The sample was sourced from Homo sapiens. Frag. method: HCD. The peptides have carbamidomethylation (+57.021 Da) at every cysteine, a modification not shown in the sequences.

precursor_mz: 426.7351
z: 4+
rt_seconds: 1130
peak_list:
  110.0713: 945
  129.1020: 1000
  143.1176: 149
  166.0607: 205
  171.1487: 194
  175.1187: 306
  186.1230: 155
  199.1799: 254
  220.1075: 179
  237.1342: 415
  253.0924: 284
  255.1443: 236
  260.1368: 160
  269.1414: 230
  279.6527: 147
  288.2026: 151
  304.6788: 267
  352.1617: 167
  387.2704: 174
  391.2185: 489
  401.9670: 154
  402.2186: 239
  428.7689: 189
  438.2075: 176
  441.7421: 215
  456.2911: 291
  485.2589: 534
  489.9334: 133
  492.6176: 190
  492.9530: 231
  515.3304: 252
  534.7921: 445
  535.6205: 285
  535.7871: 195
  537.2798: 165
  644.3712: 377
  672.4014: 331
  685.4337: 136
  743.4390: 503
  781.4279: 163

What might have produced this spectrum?
VHDGKVVSTHEQVLR
Estimated confidence: 99%
Alternative assignments: none close

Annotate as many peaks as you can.
m/z 110.0713: immonium H
m/z 485.2589: y8^2+
m/z 391.2185: y6^2+
m/z 534.7921: y9^2+
m/z 237.1342: b2
m/z 644.3712: y5
m/z 175.1187: y1
m/z 535.6205: y14^3+
m/z 253.0924: internal-HD
m/z 515.3304: y4
m/z 402.2186: y14^4+ isotope
m/z 269.1414: b5^2+
m/z 441.7421: y7^2+
m/z 438.2075: internal-HDGK
m/z 387.2704: y3
m/z 352.1617: b3
m/z 537.2798: b5
m/z 781.4279: y6
m/z 260.1368: b5-H2O^2+
m/z 186.1230: internal-GK
m/z 401.9670: y14^4+
m/z 288.2026: y2
m/z 489.9334: y13^3+